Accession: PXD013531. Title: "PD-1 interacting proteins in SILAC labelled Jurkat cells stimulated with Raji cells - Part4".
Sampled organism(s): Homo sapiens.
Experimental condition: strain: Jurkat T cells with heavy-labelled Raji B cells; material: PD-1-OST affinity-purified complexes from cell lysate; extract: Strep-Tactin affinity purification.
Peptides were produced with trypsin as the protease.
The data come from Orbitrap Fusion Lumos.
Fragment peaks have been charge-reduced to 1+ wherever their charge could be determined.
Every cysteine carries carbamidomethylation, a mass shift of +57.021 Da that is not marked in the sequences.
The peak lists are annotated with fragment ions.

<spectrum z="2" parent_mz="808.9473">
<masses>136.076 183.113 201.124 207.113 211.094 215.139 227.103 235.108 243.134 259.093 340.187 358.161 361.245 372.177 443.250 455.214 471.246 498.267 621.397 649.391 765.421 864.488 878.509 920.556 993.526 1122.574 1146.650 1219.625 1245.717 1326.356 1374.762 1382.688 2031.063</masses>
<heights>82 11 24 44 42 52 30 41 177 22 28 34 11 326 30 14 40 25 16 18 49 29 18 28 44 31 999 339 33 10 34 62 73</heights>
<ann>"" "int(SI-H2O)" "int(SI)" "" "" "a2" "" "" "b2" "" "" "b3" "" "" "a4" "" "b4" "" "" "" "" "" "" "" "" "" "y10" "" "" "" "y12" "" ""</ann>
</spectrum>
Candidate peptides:
- LEDILESINSIKSR (0.60)
Precursor neutral mass: 1615.880 Da